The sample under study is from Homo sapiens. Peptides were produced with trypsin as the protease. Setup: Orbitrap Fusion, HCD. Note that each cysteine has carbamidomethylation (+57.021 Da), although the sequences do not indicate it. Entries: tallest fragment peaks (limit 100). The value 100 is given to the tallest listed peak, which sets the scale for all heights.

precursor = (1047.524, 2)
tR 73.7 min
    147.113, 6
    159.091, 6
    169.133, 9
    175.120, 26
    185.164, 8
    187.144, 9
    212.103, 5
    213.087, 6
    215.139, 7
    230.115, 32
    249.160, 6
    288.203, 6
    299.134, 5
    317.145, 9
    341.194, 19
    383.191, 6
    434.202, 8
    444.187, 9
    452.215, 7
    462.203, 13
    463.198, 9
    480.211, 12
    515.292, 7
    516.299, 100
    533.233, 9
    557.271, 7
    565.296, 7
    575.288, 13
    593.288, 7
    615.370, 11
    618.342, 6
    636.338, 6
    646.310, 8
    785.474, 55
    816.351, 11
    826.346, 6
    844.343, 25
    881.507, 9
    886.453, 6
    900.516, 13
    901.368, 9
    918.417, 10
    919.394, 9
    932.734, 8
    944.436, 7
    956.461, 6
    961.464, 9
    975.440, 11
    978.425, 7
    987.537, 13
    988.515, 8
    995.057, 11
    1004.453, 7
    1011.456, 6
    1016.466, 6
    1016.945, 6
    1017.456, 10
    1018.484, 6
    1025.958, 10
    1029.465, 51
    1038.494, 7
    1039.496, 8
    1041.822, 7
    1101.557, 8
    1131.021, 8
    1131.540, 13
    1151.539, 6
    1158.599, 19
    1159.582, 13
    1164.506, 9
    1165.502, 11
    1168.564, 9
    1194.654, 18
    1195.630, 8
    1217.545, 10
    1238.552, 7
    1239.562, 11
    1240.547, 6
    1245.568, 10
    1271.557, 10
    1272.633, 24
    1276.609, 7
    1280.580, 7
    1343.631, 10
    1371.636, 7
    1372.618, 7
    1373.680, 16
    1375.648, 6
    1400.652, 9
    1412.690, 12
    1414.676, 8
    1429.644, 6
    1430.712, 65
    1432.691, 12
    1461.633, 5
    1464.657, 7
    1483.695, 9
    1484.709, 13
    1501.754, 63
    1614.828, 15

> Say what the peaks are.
{"175.120": "y1", "212.103": "b3-H2O", "230.115": "b3", "288.203": "y2", "299.134": "b4-H2O", "317.145": "b4", "452.215": "a5", "462.203": "b5-H2O", "480.211": "b5", "516.299": "y4", "575.288": "b6-H2O", "593.288": "b6", "615.370": "y5", "646.310": "b7-H2O", "785.474": "y7", "918.417": "b10-H2O", "961.464": "y19 2+", "975.440": "b11-H2O", "987.537": "y9", "1101.557": "y10", "1158.599": "y11", "1272.633": "y12", "1373.680": "y13", "1412.690": "y14-H2O", "1430.712": "y14", "1484.709": "y15-NH3", "1501.754": "y15", "1614.828": "y16"}

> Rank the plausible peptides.
ATGSYIAGTNGNSN[+0.9840]GLVPMLR (99%)